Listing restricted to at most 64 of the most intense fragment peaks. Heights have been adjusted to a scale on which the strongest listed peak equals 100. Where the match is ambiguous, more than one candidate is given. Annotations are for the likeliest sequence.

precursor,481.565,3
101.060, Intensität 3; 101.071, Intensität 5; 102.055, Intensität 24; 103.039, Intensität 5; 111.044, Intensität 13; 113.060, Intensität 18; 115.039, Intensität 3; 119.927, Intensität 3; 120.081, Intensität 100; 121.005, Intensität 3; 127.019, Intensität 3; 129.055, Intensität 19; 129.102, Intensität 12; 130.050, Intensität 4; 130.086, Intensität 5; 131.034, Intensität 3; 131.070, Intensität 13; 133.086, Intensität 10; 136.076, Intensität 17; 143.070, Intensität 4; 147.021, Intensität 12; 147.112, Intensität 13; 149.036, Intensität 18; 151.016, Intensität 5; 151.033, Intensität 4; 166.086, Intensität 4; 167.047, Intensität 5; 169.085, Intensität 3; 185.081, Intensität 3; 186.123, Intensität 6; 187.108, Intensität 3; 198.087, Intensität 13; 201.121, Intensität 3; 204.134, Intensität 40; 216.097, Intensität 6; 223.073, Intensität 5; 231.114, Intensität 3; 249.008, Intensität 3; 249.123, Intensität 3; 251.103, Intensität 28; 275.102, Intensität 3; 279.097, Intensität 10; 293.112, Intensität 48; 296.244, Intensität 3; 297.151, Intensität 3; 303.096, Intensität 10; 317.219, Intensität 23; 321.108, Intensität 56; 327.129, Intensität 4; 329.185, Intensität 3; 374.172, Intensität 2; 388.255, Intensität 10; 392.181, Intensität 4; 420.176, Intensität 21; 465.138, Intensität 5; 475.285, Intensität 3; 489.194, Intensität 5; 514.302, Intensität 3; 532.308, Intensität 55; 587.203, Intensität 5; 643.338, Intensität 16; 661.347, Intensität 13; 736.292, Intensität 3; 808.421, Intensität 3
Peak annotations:
y1 +K: 147.112
y2 +G: 204.134
y3 +L: 317.219
y4 +A: 388.255
y5 +S: 475.285
y6 +G: 532.308
y7 +E: 661.347
y8 +F: 808.421
b2 +[+42.0106]-DY: 321.108
b3 +V: 420.176
y1-H2O: 129.102
y1-NH3: 130.086
y2-H2O: 186.123
y2-NH3: 187.108
y6-H2O: 514.302
y7-H2O: 643.338
b2-H2O: 303.096
b4-H2O: 489.194
a1: 130.050
a2: 293.112
a3: 392.181
internal-SQ-H2O: 198.087
internal-SQ: 216.097
Q immonium: 101.071
E immonium: 102.055
F immonium: 120.081
Y immonium: 136.076
Putative peptide: [+42.0106]-DYVSQFEGSALGK (confidence 99%)
Modifications: acetylation on the N-terminus; Chemical formula: C64H95N15O23; Calculated mass: 1441.6725 Da; Cleavages seen: 10 of 12; Protein: Apolipoprotein A-I (APOA1, P02647); Protein's organism: Homo sapiens; Observed mass: 1441.673 Da

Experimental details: organism=Homo sapiens. Sample conditions: material: high density lipoprotein (HDL) particles; clinical group: chronic heart failure, NYHA class IIIb; fraction: SCX salt step 2 mM; method: 2D SCX/RP LC-MS/MS, Q Exactive. Enzyme: trypsin. These are HCD spectra.